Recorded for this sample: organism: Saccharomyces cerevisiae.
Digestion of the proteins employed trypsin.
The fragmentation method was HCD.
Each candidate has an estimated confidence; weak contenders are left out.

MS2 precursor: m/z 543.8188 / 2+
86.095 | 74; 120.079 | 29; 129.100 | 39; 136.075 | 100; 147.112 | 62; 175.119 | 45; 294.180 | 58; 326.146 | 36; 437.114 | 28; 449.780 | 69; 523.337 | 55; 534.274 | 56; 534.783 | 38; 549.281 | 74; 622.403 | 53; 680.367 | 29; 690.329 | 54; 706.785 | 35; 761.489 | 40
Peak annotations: 147.112: y(1) | 294.180: y(2) | 761.489: y(6) | 449.780: y(7)(2+) | 326.146: b(3) | 680.367: b(6) | 129.100: y(1)-H2O | 549.281: b(5)-H2O | 86.095: imm L/I | 120.079: imm F
Top candidate: TSHIQLIFK [confident]
PTMs: none
Chemical formula: C51H83N13O13
Monoisotopic mass: 1085.6233 Da
Precursor mass error: -0.3 ppm
Share of listed intensity explained: 52%
Backbone bonds with an ion: 5 of 8
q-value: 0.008